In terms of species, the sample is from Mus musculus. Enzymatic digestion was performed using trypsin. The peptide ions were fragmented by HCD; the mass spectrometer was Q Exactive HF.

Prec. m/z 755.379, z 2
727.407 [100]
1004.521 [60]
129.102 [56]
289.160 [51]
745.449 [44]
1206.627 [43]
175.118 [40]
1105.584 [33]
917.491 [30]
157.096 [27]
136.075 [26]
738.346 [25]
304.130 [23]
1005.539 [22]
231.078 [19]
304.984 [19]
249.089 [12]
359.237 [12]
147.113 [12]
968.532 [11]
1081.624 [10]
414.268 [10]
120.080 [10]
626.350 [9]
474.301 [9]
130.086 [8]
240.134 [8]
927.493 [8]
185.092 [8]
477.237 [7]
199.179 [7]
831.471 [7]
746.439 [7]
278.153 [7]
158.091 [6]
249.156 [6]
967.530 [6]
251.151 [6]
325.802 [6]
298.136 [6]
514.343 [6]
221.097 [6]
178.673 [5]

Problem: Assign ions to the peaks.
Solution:
175.118 → y1 +R
474.301 → y4 +SVI
745.449 → y7 +TGL
917.491 → y9 +GD
1004.521 → y10 +S
1105.584 → y11 +T
1206.627 → y12 +T
157.096 → b2 +GV
304.130 → b3 +M[+15.9949]
158.091 → y1-NH3
240.134 → b3-CH4SO
129.102 → a2
231.078 → internal M[+15.9949]T-H2O
249.089 → internal M[+15.9949]T

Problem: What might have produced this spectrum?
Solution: GVM[+15.9949]TTSGDTGLSVIR
Probability correct: 0.99
Could also be: -